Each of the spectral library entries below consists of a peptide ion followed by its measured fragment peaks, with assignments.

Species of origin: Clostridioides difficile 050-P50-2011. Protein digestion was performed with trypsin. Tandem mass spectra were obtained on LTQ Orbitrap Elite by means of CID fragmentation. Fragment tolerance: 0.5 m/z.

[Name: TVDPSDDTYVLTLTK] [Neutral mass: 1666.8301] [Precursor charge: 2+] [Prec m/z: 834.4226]
299.91/14
316.11/78 b3
361.29/19 y3
415.19/30
462.27/72 y4
530.19/15
557.35/13
575.38/69 y5
576.31/18 y5 isotope
615.34/12
619.51/26 y11-H2O^2
628.61/14
668.19/62
674.46/59 y6
677.01/894 y12^2
678.02/15
698.12/21
716.73/23
725.33/88 y13-H2O^2
725.97/36
730.35/11
734.54/999 y13^2
735.53/22
784.13/10
789.20/16
803.33/13
813.50/13
816.55/39
819.87/11
824.65/12
825.44/12
893.29/23
938.60/47 y8
939.56/25 y8 isotope
976.53/13
994.33/19
1006.32/25
1007.36/13
1053.67/78 y9
1054.60/33 y9 isotope
1075.42/18 b10-H2O
1093.44/28 b10
1094.46/11 b10 isotope
1107.59/11
1168.61/54 y10
1169.68/27 y10 isotope
1188.54/22 b11-H2O
1206.64/26 b11
1207.69/22 b11 isotope
1255.68/36 y11
1256.71/24 y11 isotope
1289.73/10
1334.63/17
1352.69/338 y12
1353.68/186 y12 isotope
1449.78/13
1467.72/284 y13
1468.70/180 y13 isotope
//
Reliability: almost certain

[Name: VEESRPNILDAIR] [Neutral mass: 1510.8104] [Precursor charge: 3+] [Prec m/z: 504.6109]
201.14/55 a2
229.06/76 b2
358.23/12
359.24/13
449.14/13
456.35/14
463.35/37 b8^2
474.34/55 y4
475.30/14 y4 isotope
486.28/39
487.25/47
488.33/10
492.65/23
495.13/12
519.72/11
534.21/16
577.99/127 y10^2
587.32/28 y5
633.61/41
642.54/999 y11^2
643.35/48
698.07/48
707.11/224 y12^2
707.98/16
925.59/12
//
Reliability: almost certain

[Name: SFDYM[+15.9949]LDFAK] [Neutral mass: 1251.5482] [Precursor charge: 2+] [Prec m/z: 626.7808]
207.08/179 a2
234.90/127
350.08/184 b3
365.28/124 y3
437.50/132
447.19/96
480.26/245 y4
500.34/106
509.97/136 y8^2
512.32/102
513.30/156 b4
526.14/127
537.89/170
547.43/134
556.28/151
560.83/106
565.48/157
581.21/118
582.25/255
583.88/97
589.82/102
591.51/96
593.39/278 y5
594.31/275
595.09/314
598.44/155
599.54/161
604.54/140
605.32/117
606.12/184
607.15/136
608.34/561
609.35/486
610.44/232
611.76/102
614.59/173
617.66/491 precursor-H2O^2
618.44/110
673.80/102
716.57/104
719.28/102
740.50/298 y6
741.36/151 y6 isotope
763.30/110
767.35/110
783.46/127
791.61/352
796.80/125
802.43/105
809.32/103
825.28/142
826.18/123
839.65/438
840.50/105
848.15/999
866.66/161
873.57/200
874.47/125
883.36/122
888.35/120 b7
903.48/280 y7
904.50/98 y7 isotope
1018.46/817 y8
1019.44/280 y8 isotope
//
Reliability: almost certain